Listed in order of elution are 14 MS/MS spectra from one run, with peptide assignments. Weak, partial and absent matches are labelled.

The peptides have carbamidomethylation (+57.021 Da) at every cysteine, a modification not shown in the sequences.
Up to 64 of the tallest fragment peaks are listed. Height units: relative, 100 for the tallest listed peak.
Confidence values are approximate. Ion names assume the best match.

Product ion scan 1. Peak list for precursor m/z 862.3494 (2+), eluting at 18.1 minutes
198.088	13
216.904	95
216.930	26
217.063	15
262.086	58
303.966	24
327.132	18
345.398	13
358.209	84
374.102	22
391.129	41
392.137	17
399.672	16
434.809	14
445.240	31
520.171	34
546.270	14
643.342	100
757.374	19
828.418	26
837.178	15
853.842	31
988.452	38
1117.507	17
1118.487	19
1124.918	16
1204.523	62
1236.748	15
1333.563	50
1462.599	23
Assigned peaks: y3 at 358.209, y4 at 445.240, y6 at 643.342, y7 at 757.374, y8 at 828.418, y9 at 988.452, y10 at 1117.507, y11 at 1204.523, y12 at 1333.563, y13 at 1462.599, b2 at 262.086, b3 at 391.129, b4 at 520.171, b2-CH4SO at 198.088, b3-CH4SO at 327.132, b3-NH3 at 374.102, precursor-NH3 2+ at 853.842
Putative peptide: M(+15.99)NEESECANPTSPNK
Probability correct: 99%
Modified residues: oxidation on M1; Theoretical neutral mass: 1722.6825 Da; Intensity explained: 69%; Cleavages seen: 10 of 14; Protein: Serine/threonine-protein kinase 10 (STK10, E1BK52); Order not shown by the fragments: M1-N2, P10-T11, P13-K15

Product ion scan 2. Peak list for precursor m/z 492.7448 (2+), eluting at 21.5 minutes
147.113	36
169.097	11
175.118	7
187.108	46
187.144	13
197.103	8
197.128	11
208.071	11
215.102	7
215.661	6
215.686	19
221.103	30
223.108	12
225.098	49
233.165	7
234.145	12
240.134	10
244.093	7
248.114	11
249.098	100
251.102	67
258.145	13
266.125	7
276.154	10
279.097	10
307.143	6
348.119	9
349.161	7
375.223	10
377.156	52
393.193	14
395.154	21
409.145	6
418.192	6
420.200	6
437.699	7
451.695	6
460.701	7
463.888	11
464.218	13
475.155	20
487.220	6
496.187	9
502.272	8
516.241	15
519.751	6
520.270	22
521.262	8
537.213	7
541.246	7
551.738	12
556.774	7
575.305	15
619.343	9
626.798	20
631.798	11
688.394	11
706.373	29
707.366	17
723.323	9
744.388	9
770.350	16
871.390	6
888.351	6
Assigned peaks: y1 at 147.113, y2 at 307.143, y4 at 541.246, y6 at 770.350, y7 at 871.390, b2-H2O at 197.128, a2 at 187.144
Putative peptide: LTTQAYCK
Probability correct: 90%
Modified residues: only the fixed ones; Theoretical neutral mass: 983.4746 Da; Intensity explained: 10%; Cleavages seen: 5 of 7; Order not shown by the fragments: T3-Q4, A5-Y6

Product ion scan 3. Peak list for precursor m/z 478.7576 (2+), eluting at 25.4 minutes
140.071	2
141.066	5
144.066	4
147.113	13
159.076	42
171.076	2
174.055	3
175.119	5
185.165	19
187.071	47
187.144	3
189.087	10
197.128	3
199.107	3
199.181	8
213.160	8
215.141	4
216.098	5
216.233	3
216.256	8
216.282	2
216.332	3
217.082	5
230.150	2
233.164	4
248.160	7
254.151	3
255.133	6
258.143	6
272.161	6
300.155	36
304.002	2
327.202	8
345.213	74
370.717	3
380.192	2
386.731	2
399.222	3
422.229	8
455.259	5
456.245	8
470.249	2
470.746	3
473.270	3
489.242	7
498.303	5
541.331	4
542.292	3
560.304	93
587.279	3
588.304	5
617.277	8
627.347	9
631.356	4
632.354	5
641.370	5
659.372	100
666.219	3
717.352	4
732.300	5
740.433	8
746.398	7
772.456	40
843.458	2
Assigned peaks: y1 at 147.113, y2 at 248.160, y4 at 498.303, y5 at 627.347, y6 at 740.433, y6 2+ at 370.717, b2 at 217.082, y2-H2O at 230.150, a2 at 189.087
Putative peptide: DTIEHLTK
Probability correct: 90%
Modified residues: none; Theoretical neutral mass: 955.4975 Da; Intensity explained: 9%; Cleavages seen: 5 of 7; Protein: Golgin B1 (GOLGB1, A0AAA9SMB5); Order not shown by the fragments: D1-T2, H5-L6

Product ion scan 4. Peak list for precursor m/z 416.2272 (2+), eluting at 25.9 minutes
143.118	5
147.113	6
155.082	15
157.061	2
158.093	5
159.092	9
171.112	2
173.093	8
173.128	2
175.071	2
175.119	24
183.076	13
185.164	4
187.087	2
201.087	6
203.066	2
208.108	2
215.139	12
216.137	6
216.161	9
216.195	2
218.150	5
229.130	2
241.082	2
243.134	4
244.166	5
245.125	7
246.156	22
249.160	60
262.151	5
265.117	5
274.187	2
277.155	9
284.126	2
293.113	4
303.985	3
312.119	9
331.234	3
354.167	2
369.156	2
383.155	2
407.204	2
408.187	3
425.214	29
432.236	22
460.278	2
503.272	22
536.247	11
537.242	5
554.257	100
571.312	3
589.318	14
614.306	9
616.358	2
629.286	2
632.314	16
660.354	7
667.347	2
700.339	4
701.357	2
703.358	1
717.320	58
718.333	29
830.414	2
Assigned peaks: y1 at 147.113, y2 at 218.150, y3 at 331.234, y4 at 460.278, y5 at 589.318, b2 at 243.134, b5 at 614.306, y5-H2O at 571.312, b3-H2O at 354.167, a2 at 215.139
Putative peptide: LEEELAK
Probability correct: 85%
Other candidates: LEELEAK [5%]
Modified residues: none; Theoretical neutral mass: 830.4385 Da; Intensity explained: 9%; Cleavages seen: 5 of 6; Order not shown by the fragments: L1-E2
Probable co-eluting peptide: EAEAWAR, 2+, precursor 416.70. Ions: y1 at 175.119, b2 at 201.087, y2 at 246.156, y3 at 432.236, y4 at 503.272, y5 at 632.314, y6 at 703.358

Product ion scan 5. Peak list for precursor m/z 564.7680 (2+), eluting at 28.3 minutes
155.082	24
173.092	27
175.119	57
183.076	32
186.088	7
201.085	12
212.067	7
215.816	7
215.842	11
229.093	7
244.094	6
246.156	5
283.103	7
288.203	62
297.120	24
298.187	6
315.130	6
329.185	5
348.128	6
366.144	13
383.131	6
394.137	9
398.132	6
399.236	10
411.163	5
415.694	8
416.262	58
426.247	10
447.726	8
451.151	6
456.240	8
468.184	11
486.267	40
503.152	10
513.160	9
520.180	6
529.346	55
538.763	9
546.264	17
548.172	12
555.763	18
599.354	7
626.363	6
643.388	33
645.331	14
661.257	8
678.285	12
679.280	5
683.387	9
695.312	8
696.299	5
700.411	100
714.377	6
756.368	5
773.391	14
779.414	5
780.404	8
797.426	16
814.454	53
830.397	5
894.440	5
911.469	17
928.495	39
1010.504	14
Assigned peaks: y1 at 175.119, y4 at 486.267, y5 at 599.354, y6 at 714.377, b2 at 186.088, b3-NH3 at 283.103, b4-NH3 at 398.132, b5-NH3 at 513.160, precursor-H2O 2+ at 555.763
Putative peptide: QGNDDIPVDR
Probability correct: 90%
Modified residues: none; Theoretical neutral mass: 1127.5207 Da; Intensity explained: 15%; Cleavages seen: 5 of 9; Protein: Large ribosomal subunit protein mL62 (MRPL58, Q3T116); Order not shown by the fragments: Q1-G2, N3-D4, P7-D9
Probable co-eluting peptide: EANNGNLQLR, 2+, precursor 564.79. Ions: b2 at 201.085, y2 at 288.203, b3 at 315.130, y3 at 416.262, y4 at 529.346, y5 at 643.388, y6 at 700.411, y7 at 814.454, y8 at 928.495

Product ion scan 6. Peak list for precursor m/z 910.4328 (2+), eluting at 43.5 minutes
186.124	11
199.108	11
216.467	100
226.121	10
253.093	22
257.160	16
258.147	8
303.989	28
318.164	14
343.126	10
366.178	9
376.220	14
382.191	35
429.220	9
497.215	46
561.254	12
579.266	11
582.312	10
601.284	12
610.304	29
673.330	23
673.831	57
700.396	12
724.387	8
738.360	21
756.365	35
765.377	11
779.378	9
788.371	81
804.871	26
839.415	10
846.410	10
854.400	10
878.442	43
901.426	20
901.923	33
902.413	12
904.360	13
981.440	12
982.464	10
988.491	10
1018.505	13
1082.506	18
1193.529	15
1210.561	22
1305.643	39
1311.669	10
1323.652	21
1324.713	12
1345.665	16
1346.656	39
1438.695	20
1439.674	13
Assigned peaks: y3 at 376.220, y6 at 765.377, y9 at 1082.506, y10 at 1210.561, y11 at 1323.652, y12 at 1438.695, y13 2+ at 788.371, b3 at 382.191, b4 at 497.215, b5 at 610.304, b6 at 738.360, b7 at 839.415, y2-H2O at 257.160, y2-NH3 at 258.147, y9-CH4SO at 1018.505, y10-NH3 at 1193.529, y11-H2O at 1305.643, y13-H2O 2+ at 779.378, a5 at 582.312, precursor-H2O 2+ at 901.426, precursor-NH3 2+ at 901.923, int(HD) at 253.093, int(HDI) at 366.178
Putative peptide: IMHDIQTSEEM(+15.99)LTQK
Probability correct: 99%
Modified residues: oxidation on M11; Theoretical neutral mass: 1818.8492 Da; Intensity explained: 47%; Cleavages seen: 8 of 14; Protein: IKBKB interacting protein (IKBIP, A0AAA9RXF3); Order not shown by the fragments: I1-M2, S8-E9, E10-L12, T13-K15

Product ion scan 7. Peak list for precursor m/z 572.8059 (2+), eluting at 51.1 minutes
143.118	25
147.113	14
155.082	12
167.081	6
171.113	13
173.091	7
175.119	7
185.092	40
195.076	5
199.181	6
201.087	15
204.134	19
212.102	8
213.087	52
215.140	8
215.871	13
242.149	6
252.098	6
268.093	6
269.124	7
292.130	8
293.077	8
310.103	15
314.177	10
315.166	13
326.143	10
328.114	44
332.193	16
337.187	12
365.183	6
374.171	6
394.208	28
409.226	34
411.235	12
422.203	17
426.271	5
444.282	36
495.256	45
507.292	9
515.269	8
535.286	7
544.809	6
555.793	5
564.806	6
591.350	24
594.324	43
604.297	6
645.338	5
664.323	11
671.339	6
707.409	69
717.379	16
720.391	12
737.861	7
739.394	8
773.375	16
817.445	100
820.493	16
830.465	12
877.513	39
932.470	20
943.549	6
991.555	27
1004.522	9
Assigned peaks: y1 at 147.113, y2 at 204.134, y6 at 645.338, a2 at 215.140
Putative peptide: EIASVLCAPGK
Probability correct: 85%
Other candidates: something else [15%]
Modified residues: only the fixed ones; Theoretical neutral mass: 1143.5958 Da; Intensity explained: 4%; Cleavages seen: 3 of 10; Protein: Guanylate binding protein family member 6 (LOC513659, F1N1I1); Order not shown by the fragments: E1-V5, L6-P9
Probable co-eluting peptide: GPNGLLVYQGK, 2+, precursor 573.32. Ions: b2 at 155.082, b3 at 269.124, b4 at 326.143, y3 at 332.193, y4 at 495.256, y5 at 594.324, y6 at 707.409, y7 at 820.493, y8 at 877.513, y9 at 991.555

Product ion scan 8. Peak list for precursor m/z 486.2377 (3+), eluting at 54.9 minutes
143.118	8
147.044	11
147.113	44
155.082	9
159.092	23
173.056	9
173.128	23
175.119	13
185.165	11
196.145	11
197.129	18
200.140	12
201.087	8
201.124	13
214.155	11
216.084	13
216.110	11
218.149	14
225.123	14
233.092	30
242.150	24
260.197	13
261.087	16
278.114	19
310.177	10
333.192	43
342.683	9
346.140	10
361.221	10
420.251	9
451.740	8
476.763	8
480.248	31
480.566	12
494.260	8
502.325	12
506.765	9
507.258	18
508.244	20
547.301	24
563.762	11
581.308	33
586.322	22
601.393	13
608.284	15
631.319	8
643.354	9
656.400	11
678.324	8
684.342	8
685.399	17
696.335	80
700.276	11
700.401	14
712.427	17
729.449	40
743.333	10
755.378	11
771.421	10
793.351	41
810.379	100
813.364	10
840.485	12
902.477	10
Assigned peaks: y1 at 175.119, y3 at 361.221, y4 at 547.301, y5 2+ at 342.683, y8 2+ at 508.244, y10 2+ at 608.284, b2 at 242.150, y9-H2O 2+ at 563.762, b2-NH3 at 225.123, a2 at 214.155, precursor-NH3 3+ at 480.566, Imm-W at 159.092
Putative peptide: QLAEMEAHWVSR
Probability correct: 99%
Modified residues: none; Theoretical neutral mass: 1455.6929 Da; Intensity explained: 16%; Cleavages seen: 6 of 11; Protein: GTPase, IMAP family member 4 (GIMAP4, A0AAF6DMA5); Order not shown by the fragments: Q1-L2, A3-E4, M5-A7, V10-S11

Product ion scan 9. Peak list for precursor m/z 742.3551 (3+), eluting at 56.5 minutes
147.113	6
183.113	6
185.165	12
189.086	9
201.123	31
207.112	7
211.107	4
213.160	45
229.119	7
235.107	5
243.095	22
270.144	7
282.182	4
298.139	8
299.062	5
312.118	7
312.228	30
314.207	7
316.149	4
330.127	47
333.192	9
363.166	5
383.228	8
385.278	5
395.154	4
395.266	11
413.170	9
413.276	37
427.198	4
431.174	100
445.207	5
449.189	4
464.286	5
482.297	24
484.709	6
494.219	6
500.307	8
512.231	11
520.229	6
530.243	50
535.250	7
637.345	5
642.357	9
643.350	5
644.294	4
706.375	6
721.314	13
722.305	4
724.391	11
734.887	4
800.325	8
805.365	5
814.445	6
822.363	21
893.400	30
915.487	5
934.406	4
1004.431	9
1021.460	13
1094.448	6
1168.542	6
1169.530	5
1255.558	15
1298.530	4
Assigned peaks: y6 at 642.357, y8 at 814.445, y9 at 915.487, b7 at 800.325, b10-H2O at 1021.460
Putative peptide: CPLEDGQPAAAEATATPALEGR
Probability correct: 60%
Other candidates: something else [40%]
Probable co-eluting peptide: EVSFQATGESDWK, 2+, precursor 742.34. Ions: y1 at 147.113, b2 at 229.119, b3 at 316.149, y2 at 333.192, y4 at 535.250, y6 at 721.314, y7 at 822.363, y8 at 893.400, y11 at 1255.558

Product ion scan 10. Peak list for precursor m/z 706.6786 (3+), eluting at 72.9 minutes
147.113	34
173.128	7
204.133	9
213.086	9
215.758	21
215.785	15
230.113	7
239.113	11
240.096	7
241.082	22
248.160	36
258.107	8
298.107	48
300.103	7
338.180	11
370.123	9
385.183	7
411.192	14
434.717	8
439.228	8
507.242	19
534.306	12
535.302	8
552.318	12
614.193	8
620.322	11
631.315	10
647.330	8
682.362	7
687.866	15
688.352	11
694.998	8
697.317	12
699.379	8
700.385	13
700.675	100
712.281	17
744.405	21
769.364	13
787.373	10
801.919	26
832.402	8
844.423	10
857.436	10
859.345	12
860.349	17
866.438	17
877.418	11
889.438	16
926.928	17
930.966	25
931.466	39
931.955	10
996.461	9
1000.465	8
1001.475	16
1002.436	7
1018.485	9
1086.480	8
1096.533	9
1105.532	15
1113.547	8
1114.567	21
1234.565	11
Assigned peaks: y1 at 147.113, y2 at 248.160, y5 at 507.242, y6 at 620.322, y8 at 877.418, y10 at 1105.532, y11 2+ at 631.315, y12 2+ at 687.866, y13 2+ at 744.405, y14 2+ at 801.919, y15 2+ at 866.438, y16 2+ at 930.966, b2 at 258.107, y15-H2O 2+ at 857.436, b2-H2O at 240.096, b2-NH3 at 241.082, b3-NH3 at 370.123, b5-NH3 at 614.193, b8-NH3 at 996.461, b16-H2O 2+ at 926.928, a2 at 230.113, precursor-H2O 3+ at 700.675, y16 2+ 13C at 931.466
Putative peptide: QEEEDLLRVEEQLGSDTK
Probability correct: 99%
Modified residues: none; Theoretical neutral mass: 2117.0124 Da; Intensity explained: 49%; Cleavages seen: 12 of 17; Protein: IKBKB interacting protein (IKBIP, A0AAA9RXF3); Order not shown by the fragments: Q1-E2, V9-E10, E11-Q12, G14-D16

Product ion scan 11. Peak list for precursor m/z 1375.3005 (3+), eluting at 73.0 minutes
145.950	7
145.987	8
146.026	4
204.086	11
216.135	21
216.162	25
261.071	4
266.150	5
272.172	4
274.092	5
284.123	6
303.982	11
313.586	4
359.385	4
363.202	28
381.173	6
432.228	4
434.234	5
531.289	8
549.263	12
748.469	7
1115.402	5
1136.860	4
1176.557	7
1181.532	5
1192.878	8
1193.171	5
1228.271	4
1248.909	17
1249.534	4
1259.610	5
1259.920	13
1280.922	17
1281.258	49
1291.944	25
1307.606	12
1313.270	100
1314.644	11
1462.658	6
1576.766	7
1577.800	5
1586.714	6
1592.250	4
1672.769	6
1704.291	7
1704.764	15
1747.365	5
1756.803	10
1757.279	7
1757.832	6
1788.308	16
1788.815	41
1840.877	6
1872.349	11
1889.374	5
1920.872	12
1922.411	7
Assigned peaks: y14 at 1576.766, y20 2+ at 1176.557, y30 2+ at 1704.291, y32 2+ at 1788.308, y34 2+ at 1872.349, y35 2+ at 1920.872, y35 3+ at 1280.922, y36 3+ at 1313.270, b3 at 284.123, b4 at 381.173, b6 at 549.263, y35 3+ 13C at 1281.258, y32 2+ 13C at 1788.815
Putative peptide: DAPPPAPAPQTASPTEEDRM(+15.99)PPYDEQTQAFINAAQEAR
Probability correct: 60%
Other candidates: something else [40%]

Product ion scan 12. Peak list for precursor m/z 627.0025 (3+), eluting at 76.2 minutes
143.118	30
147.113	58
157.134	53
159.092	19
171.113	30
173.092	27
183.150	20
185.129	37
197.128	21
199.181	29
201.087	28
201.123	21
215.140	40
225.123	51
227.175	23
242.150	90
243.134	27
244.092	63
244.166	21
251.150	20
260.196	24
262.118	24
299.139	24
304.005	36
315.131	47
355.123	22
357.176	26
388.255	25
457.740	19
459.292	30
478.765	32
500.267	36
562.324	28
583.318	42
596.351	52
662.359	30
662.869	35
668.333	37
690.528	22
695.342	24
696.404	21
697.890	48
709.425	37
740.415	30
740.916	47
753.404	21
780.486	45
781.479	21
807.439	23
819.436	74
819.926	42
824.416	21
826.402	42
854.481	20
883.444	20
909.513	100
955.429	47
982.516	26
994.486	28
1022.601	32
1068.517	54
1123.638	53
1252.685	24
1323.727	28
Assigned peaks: y1 at 147.113, y2 at 260.196, y4 at 388.255, y5 at 459.292, y6 at 596.351, y7 at 709.425, y9 at 909.513, y10 at 1022.601, y11 at 1123.638, y11 2+ at 562.324, y12 at 1252.685, y13 at 1323.727, y13 2+ at 662.359, y14 2+ at 697.890, y16 2+ at 819.436, y17 2+ at 883.444, b2 at 242.150, b3 at 357.176, y15-NH3 2+ at 753.404, b2-NH3 at 225.123, int(GL-CO) at 143.118, int(AL-CO) at 157.134, int(GL) at 171.113, int(AE-CO) at 173.092, int(AL) at 185.129, int(TI-H2O) at 197.128, int(AE) at 201.087, int(TI) at 215.140, int(IE) at 243.134, int(QD) at 244.092, int(LH) at 251.150, int(DQA) at 315.131
Putative peptide: LQDQAAETIEALHAAGLK
Probability correct: 99%
Modified residues: none; Theoretical neutral mass: 1877.9847 Da; Intensity explained: 57%; Cleavages seen: 15 of 17; Order not shown by the fragments: E10-A11, A15-G16

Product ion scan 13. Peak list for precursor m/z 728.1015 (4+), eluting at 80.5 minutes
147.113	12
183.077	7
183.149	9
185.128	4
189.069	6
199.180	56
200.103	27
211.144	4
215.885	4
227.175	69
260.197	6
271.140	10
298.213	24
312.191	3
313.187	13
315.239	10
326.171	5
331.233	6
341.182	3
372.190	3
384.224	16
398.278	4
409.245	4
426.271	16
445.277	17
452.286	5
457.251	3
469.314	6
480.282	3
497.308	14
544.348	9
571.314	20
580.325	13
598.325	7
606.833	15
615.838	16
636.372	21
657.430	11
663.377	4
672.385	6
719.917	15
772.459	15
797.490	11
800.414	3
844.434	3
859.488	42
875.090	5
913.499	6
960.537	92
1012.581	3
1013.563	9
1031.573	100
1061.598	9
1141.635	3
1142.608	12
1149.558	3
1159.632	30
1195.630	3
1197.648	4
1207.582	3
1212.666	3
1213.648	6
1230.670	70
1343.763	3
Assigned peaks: y1 at 147.113, y7 at 844.434, y10 at 1207.582, b2 at 189.069
Putative peptide: GMVPLDPVQESSSFDLPHEPTQSHFK
Probability correct: 55%
Other candidates: something else [45%]
Probable co-eluting peptide: ILAQATSDLVNAIK, 2+, precursor 728.92. Ions: b2 at 227.175, y2 at 260.197, b3 at 298.213, y3 at 331.233, b4 at 426.271, y4 at 445.277, b5 at 497.308, y5 at 544.348, y6 at 657.430, y7 at 772.459, b8 at 800.414, y8 at 859.488, b9 at 913.499, y9 at 960.537, y10 at 1031.573, y11 at 1159.632, b12 at 1197.648, y12 at 1230.670

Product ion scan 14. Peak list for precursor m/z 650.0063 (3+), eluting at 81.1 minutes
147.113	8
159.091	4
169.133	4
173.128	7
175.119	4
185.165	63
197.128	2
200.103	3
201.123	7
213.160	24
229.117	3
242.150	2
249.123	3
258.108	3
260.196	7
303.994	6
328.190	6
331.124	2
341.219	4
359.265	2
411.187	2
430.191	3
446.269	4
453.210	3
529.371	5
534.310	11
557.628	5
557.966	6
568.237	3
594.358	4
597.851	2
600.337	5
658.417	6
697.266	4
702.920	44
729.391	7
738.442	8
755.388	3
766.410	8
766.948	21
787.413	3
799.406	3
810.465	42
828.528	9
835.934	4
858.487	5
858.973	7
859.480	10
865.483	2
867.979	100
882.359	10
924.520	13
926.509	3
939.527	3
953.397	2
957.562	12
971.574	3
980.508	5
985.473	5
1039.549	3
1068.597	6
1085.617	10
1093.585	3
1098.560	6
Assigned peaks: y1 at 147.113, y2 at 260.196, y7 at 766.410, y8 at 865.483, y9 at 980.508, y10 at 1093.585
Putative peptide: LGGDVSPTQIDVSQFGSLK
Probability correct: 90%
Modified residues: none; Theoretical neutral mass: 1946.9949 Da; Intensity explained: 6%; Cleavages seen: 6 of 18; Protein: Microtubule associated protein 1B (MAP1B, A0A3Q1MTY6); Order not shown by the fragments: L1-Q9, S13-S17
Probable co-eluting peptide: VIQEGLEGLVLK, 2+, precursor 649.39. Ions: b2 at 213.160, b3 at 341.219, y3 at 359.265, y5 at 529.371, y6 at 658.417, y9 at 957.562, y10 at 1085.617

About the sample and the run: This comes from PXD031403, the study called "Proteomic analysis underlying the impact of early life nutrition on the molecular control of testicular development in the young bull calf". Sample from Bos taurus. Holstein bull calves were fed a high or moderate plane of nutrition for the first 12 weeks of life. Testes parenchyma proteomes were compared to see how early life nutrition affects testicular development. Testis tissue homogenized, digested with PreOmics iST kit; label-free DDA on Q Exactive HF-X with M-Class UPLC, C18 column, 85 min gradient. Conditions of this sample: material: testes parenchyma. Enzyme: trypsin. The peptide ions were fragmented by HCD.